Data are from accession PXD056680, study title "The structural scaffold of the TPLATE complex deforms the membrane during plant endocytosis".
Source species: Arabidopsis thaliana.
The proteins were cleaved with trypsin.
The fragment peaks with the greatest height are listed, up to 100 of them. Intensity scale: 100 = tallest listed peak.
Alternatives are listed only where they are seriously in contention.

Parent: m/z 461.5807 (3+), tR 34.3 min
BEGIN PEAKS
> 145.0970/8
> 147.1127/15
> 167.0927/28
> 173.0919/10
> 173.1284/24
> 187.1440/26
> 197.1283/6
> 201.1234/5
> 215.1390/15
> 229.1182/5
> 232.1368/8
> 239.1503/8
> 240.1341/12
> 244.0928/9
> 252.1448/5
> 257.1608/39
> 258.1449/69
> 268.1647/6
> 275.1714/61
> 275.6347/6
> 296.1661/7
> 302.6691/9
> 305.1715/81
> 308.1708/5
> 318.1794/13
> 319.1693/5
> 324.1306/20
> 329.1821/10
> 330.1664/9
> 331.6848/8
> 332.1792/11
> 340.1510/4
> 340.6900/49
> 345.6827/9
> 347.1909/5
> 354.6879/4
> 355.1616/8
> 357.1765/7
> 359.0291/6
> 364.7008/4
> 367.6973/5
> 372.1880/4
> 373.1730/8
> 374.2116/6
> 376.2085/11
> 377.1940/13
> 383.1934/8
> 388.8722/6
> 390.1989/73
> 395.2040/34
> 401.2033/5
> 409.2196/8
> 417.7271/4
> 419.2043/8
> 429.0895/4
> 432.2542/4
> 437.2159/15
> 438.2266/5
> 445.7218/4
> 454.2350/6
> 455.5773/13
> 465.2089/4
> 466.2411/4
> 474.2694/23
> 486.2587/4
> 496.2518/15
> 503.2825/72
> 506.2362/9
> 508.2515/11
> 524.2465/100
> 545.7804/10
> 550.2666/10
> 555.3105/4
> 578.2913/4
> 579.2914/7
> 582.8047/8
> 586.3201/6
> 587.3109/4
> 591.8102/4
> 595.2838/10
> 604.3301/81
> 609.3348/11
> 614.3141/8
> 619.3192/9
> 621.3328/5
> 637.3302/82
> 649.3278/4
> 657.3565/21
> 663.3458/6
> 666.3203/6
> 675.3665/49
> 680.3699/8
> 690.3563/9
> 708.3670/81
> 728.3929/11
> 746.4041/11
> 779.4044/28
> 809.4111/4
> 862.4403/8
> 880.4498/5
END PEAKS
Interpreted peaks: y1 147.1127; y2 275.1714; y3 390.1989; y4 503.2825; y4++ 252.1448; y5 604.3301; y5++ 302.6691; y6 675.3665; y7 746.4041; y10++ 591.8102; b2 201.1234; b3 395.2040; b4 524.2465; b5 637.3302; b5++ 319.1693; b6 708.3670; b6++ 354.6879; b7 779.4044; b8 880.4498; y2-H2O 257.1608; y2-NH3 258.1449; y3-H2O 372.1880; y3-NH3 373.1730; y4-NH3 486.2587; y5-H2O 586.3201; y6-H2O 657.3565; y6-H2O++ 329.1821; y7-H2O 728.3929; y7-H2O++ 364.7008; y10-H2O++ 582.8047; b3-H2O 377.1940; b4-H2O 506.2362; b5-H2O 619.3192; b6-H2O 690.3563; b6-H2O++ 345.6827; b8-H2O 862.4403; b10-H2O++ 545.7804; a2 173.1284; a4 496.2518; a5 609.3348; a6 680.3699; precursor-H2O+++ 455.5773; internal-AT-CO 145.0970; internal-AT 173.0919; internal-TL-CO 187.1440; internal-TL-H2O 197.1283; internal-TL 215.1390; internal-LD 229.1182; internal-DQ 244.0928; internal-IH[Carbamidomethyl] 308.1708; internal-H[Carbamidomethyl]E 324.1306; internal-TLD 330.1664; internal-LDQ 357.1765; internal-ATLD 401.2033; internal-IH[Carbamidomethyl]E-H2O 419.2043; internal-IH[Carbamidomethyl]E 437.2159; internal-H[Carbamidomethyl]ELA 508.2515
Call: SIH[Carbamidomethyl]ELAATLDQK (prob. 90%)
Modified residues: carbamidomethylation on H3 | Calculated mass: 1381.7201 Da | Precursor error: +0.1 ppm | Intensity explained: 74% | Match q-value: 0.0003 | Observed mass: 1381.720 Da | Residues whose order the peaks leave open: S1-I2